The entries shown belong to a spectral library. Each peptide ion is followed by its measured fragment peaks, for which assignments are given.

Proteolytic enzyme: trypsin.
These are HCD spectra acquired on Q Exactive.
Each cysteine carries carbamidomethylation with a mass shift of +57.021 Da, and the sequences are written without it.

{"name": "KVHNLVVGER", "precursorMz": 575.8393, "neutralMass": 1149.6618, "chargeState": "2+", "mz_values": [84.081,86.097,110.072,129.102,159.076,161.092,175.119,183.149,189.086,210.159,221.139,228.133,228.169,237.136,252.109,258.108,288.203,347.218,361.182,365.229,377.148,403.231,453.743,460.252,462.256,500.284,511.790,540.253,548.287,558.274,559.321,566.835,567.328,672.402,687.365,688.370,786.446,923.505,961.468,1022.573], "intensity_values": [418,87,280,352,36,90,235,39,61,42,50,40,44,68,102,38,56,71,89,74,66,61,88,135,999,102,103,43,68,163,159,41,117,214,74,120,423,246,53,79], "annotation": ["Imm-K-NH3","Imm-L/I","Imm-H","","","","y1+","","","b2-H2O+","","int. NL","b2+","int. VH","int. HN","","","b3-H2O+","y3+","b3+","","","y8-NH3++","y4+","y8++","","y9++","","","","y5+","parent-H2O++","parent-NH3++","y6+","","","y7+","y8+","","y9+"]}
Confidence: secure, 99%

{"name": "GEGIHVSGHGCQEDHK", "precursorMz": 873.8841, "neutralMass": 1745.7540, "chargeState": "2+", "mz_values": [138.055,168.065,186.076,204.087,212.041,244.092,266.160,284.171,329.182,416.286,466.240,494.236,565.311,575.302,593.302,629.283,680.333,686.792,695.799,780.853,781.371,786.480,786.829,800.831,809.834,825.266,831.419,838.365,843.281,855.416,856.401,864.875,998.982,999.484,1067.431,1101.523,1154.463,1253.541,1390.599,1463.596], "intensity_values": [314,153,162,297,131,140,261,861,160,999,131,484,278,129,602,278,168,123,576,263,177,154,214,366,319,173,140,124,171,169,284,903,124,539,209,158,745,312,205,655], "annotation": ["","","","","","b3+","y2-H2O+","y2+","","","a5+","b5+","a6+","","b6+","","b7+","y12-H2O++","y12++","y14++","","","","b15++","","","","","","","b9-H2O+","parent-H2O++","","","y9+","","y10+","y11+","y12+","b14+"]}
Confidence: secure, 99%

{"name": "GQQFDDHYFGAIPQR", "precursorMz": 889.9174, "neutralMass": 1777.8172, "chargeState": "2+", "mz_values": [169.061,175.119,186.087,226.118,297.119,314.146,383.203,400.230,461.216,513.314,544.785,584.351,641.373,659.816,733.348,788.448,788.865,789.348,797.376,800.329,828.326,852.892,872.396,880.908,881.404,951.505,963.395,991.390,1088.563,1138.458,1195.492,1203.593,1266.519,1318.619,1351.604,1362.592,1379.602,1465.687,1593.763,1594.746], "intensity_values": [69,147,155,31,55,147,152,999,34,145,62,67,274,37,109,394,179,44,107,82,180,35,101,101,199,345,69,173,220,106,40,148,145,179,35,38,303,158,40,33], "annotation": ["b2-NH3+","y1+","b2+","int. PQ","b3-NH3+","b3+","y3-NH3+","y3+","b4+","y4+","y9++","y5+","y6+","y11++","y12++","y7+","y13-NH3++","","y13++","a7+","b7+","y14-NH3++","","parent-H2O++","parent-NH3++","y8+","a8+","b8+","y9+","b9+","","y10+","b11+","y11+","a12+","","b12+","y12+","",""]}
Confidence: secure, 99%

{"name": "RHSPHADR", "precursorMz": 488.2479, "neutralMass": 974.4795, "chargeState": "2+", "mz_values": [70.066,84.081,96.773,110.072,112.087,113.071,129.102,140.081,147.113,157.108,175.119,200.139,214.118,228.134,235.119,244.129,258.144,261.155,275.207,276.155,277.139,294.163,331.208,342.178,343.162,359.240,401.193,454.228,458.228,458.721,470.728,471.257,473.242,479.243,479.734,595.295,682.325,737.362,801.373,819.387], "intensity_values": [189,107,50,69,134,81,343,56,116,206,999,92,110,130,54,50,73,259,101,80,67,70,95,61,51,91,115,49,70,57,66,164,50,184,572,65,117,50,317,189], "annotation": ["Imm-P","","","Imm-H","Imm-R-NH3","","","","","y1-H2O+","y1+","","","","int. PH","","","","","b2-H2O+","b2-NH3+","b2+","","","","","b7++","","","","","","","parent-H2O++","parent-NH3++","y5+","y6+","","b7+","y7+"]}
Confidence: secure, 98%

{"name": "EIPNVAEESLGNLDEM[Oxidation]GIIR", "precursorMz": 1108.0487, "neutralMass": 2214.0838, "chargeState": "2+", "mz_values": [175.119,212.103,215.139,283.176,288.203,311.172,382.209,511.247,535.289,553.301,640.293,697.352,734.389,822.395,849.414,885.414,897.439,906.447,954.986,956.451,962.499,977.978,978.480,986.986,1069.545,1076.541,1111.622,1133.562,1209.577,1246.644,1248.686,1269.665,1333.678,1462.721,1484.744,1591.761,1598.806,1662.804,1811.891,1905.925], "intensity_values": [398,467,140,130,153,520,238,222,193,114,264,146,172,112,270,255,119,214,160,291,200,138,283,999,423,235,229,825,167,231,127,205,408,262,142,337,165,504,123,152], "annotation": ["y1+","int. PN","a2+","","y2+","int. PNV","int. PNVA","","b5-H2O+","b5+","int. PNVAEE","","y6+","","y7+","","","","y18-CH4SO++","","y8+","y18-H2O++","y18-NH3++","y18++","","y9+","","y10+","","y11+","","","y12+","y13+","","y14+","y15-CH4SO+","y15+","",""]}
Confidence: secure, 99%